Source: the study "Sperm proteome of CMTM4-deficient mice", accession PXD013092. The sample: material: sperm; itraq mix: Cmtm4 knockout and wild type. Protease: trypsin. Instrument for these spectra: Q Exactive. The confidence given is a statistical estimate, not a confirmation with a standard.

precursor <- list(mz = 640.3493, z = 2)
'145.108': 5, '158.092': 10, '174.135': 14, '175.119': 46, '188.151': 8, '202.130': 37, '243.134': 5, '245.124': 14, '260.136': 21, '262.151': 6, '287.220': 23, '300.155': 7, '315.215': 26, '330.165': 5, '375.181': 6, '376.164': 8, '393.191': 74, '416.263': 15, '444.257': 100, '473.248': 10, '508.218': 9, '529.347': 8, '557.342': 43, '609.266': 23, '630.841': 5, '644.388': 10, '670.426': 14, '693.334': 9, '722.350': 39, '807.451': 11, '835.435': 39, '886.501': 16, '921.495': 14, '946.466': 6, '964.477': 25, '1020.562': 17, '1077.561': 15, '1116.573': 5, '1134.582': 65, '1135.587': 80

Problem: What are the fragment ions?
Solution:
175.119 → y1 +R
644.388 → y5
807.451 → y6 +Y
921.495 → y7 +N
1020.562 → y8 +V
260.136 → b1 +[iTRAQ4plex]-D
473.248 → b3 +VN
693.334 → b5 +YG
158.092 → y1-NH3
145.108 → intact tag

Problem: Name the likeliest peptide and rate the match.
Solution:
  [iTRAQ4plex]-DVNYGWLIR [95%]
Likely interfering peptide: [iTRAQ4plex]-GLEILTDMSR [z=2] - y2 262.151, b2 315.215, y3 393.191, b3 444.257, y4 508.218, b4 557.342, y5 609.266, b5 670.426, y6 722.350, y7 835.435, b7 886.501, y8 964.477, y9 1077.561